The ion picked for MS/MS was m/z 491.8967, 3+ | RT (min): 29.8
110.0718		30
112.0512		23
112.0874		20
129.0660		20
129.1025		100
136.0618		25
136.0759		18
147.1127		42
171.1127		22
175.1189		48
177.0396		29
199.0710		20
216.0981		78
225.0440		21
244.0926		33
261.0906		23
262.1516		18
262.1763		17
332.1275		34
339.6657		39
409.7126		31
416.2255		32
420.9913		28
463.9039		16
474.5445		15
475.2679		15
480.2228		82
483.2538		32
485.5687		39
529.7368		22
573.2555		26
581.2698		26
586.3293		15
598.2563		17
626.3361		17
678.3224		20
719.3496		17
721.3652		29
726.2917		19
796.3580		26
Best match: TNISHENPTGTM[Oxidation]R
Confidence in the match: 0.99
Modified residues: oxidation on M12
Formula: C58H96N20O23S
Share of listed intensity explained: 40%
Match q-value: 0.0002
Taxon: Drosophila melanogaster
Neutral mass: 1472.668 Da
Residues whose order the peaks leave open: T1-N2, H5-N7, G10-M12
Fragment assignments: 110.07: immonium H, 112.09: immonium R-NH3, 175.12: y1, 199.07: b2-NH3, 216.10: b2, 339.67: y6++, 416.23: y4-CH4SO, 480.22: y4, 529.74: y9++, 573.26: y10++, 581.27: y5, 678.32: y6, 796.36: b7

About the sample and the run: The analysed material came from Drosophila melanogaster. Sample conditions: strain: S2R+; material: cells; genotype: control knockdown (lacZ dsRNA). Protease: trypsin. Instrument = Q Exactive Plus; fragmentation = HCD.